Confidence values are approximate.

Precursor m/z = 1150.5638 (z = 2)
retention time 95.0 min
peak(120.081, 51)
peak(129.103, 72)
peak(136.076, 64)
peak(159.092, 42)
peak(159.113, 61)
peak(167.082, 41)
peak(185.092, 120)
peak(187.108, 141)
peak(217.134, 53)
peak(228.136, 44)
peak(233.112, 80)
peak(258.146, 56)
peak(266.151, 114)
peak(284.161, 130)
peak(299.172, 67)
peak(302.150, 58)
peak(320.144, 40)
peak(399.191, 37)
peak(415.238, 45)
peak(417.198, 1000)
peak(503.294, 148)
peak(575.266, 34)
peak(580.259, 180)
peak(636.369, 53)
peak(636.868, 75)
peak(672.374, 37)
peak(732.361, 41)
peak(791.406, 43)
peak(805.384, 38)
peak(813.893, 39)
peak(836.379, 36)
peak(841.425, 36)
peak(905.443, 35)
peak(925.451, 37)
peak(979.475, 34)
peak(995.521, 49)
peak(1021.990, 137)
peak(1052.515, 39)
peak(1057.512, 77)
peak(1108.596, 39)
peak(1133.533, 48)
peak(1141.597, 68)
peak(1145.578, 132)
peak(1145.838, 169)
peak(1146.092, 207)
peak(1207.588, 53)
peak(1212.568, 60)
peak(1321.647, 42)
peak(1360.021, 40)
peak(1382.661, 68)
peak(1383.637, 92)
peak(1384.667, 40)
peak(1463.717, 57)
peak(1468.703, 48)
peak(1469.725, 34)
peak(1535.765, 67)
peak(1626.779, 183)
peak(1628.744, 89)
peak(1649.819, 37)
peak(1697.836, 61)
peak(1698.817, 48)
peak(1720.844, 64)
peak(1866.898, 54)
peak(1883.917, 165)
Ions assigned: {"y2 +VD": 233.112, "y3 +S": 320.144, "y4 +P": 417.198, "y5 +Y": 580.259, "y11": 1207.588, "y12 +N": 1321.647, "y13 +F": 1468.703, "y14 +C(cam)": 1628.744, "y18 2+": 1021.990, "y19 2+ +A": 1057.512, "b2 +SV": 187.108, "b3 +A": 258.146, "b7": 672.374, "b9 +C(cam)F": 979.475, "b14": 1535.765, "b15 +N": 1649.819, "b16 +A": 1720.844, "b17 +Y": 1883.917, "y4-H2O": 399.191, "b17-NH3": 1866.898, "a2": 159.113, "internal PS-H2O": 167.082, "internal PS": 185.092, "internal IN": 228.136, "internal PSV-H2O": 266.151, "internal PSV": 284.161, "internal INA": 299.172, "internal PFG": 302.150, "internal VAPF": 415.238, "internal PFGLC(cam)": 575.266, "F immonium": 120.081, "Y immonium": 136.076}
Matches:
* SVAPFGLC(cam)FNSNKINAYPSVD | 0.99
Formula: C103H154N26O32S
Theoretical neutral mass: 2299.0943 Da
Error: +8.1 ppm
Bond coverage: 12 of 20
Residues the ladder does not order: S1-V2, P4-L7, S11-I14, V20-D21

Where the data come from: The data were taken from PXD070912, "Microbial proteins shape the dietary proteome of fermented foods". Recorded for this sample: material: tempeh; extract: SDS lysate, S-Trap tryptic peptides. Digestion was done with trypsin. Spectra were acquired by HCD fragmentation; the instrument was Orbitrap Exploris 480.